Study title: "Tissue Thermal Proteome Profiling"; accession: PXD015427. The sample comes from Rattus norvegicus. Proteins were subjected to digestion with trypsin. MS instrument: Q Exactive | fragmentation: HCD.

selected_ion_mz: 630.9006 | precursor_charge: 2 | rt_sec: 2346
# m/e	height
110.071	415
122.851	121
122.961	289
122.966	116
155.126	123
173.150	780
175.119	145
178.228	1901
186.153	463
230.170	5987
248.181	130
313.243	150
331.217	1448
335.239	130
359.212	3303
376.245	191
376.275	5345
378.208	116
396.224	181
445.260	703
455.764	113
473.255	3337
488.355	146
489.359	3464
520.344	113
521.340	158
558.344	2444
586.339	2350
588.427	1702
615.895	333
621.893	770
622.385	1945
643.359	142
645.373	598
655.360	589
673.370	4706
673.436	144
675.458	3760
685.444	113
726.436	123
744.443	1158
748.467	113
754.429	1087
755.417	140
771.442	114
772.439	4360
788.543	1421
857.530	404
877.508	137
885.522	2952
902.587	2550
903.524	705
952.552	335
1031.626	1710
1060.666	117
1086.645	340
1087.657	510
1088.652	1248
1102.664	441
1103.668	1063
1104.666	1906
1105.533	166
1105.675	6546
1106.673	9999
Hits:
#1 [+229.1629]-ENLSVIK[+229.1629] (confidence 99%)
Cleavages seen: 6 of 6; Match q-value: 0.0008; Observed mass: 1259.787 Da; Order taken from the database: none
Peak identities: 376.275 -> y1, 489.359 -> y2, 588.427 -> y3, 675.458 -> y4, 788.543 -> y5, 902.587 -> y6, 359.212 -> b1, 473.255 -> b2, 586.339 -> b3, 673.370 -> b4, 772.439 -> b5, 885.522 -> b6, 655.360 -> b4-H2O, 754.429 -> b5-H2O, 755.417 -> b5-NH3, 331.217 -> a1, 445.260 -> a2, 558.344 -> a3, 645.373 -> a4, 744.443 -> a5, 857.530 -> a6, 621.893 -> parent-H2O 2+, 622.385 -> parent-NH3 2+, 230.170 -> whole tag